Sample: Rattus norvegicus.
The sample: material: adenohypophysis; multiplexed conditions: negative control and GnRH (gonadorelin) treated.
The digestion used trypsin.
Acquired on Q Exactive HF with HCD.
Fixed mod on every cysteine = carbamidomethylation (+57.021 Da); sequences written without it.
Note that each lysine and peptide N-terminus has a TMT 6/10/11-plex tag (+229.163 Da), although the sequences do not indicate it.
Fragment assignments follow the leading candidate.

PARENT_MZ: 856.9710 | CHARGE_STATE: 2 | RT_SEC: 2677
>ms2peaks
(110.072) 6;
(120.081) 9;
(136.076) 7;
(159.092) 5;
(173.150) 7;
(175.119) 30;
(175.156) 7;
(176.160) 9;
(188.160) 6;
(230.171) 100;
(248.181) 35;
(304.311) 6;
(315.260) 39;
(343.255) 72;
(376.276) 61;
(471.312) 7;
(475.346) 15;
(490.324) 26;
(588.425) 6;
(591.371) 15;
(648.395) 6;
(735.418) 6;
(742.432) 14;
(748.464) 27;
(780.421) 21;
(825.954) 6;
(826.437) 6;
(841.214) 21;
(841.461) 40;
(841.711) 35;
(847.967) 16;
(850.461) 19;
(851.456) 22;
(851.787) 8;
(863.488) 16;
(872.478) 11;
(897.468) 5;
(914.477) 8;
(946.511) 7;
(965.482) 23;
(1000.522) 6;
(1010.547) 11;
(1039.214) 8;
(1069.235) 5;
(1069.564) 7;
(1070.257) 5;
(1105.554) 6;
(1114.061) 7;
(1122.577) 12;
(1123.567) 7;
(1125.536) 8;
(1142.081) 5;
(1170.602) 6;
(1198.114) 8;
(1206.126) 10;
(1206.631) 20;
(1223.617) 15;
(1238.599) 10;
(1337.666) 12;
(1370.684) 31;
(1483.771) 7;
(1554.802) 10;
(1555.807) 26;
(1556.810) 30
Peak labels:
* 376.276 = y1 +K
* 475.346 = y2 +V
* 588.425 = y3 +L
* 748.464 = y4 +C
* 863.488 = y5 +D
* 1122.577 = y8 +GSD
* 1223.617 = y9 +T
* 1370.684 = y10 +F
* 343.255 = b1 +I
* 490.324 = b2 +F
* 591.371 = b3 +T
* 648.395 = b4 +G
* 735.418 = b5 +S
* 850.461 = b6 +D
* 965.482 = b7 +D
* 1238.599 = b9 +CL
* 1337.666 = b10 +V
* 1105.554 = y8-17
* 315.260 = a1
* 847.967 = precursor-18^2+
* 120.081 = imm. F
* 230.171 = intact tag
Leading candidate: IFTGSDDCLVK, 99%
Molecular formula: C70[13C]8H127N15[15N]2O23S | Precursor error: +3.1 ppm | Intensity explained: 51% | Bond coverage: 10 of 10 | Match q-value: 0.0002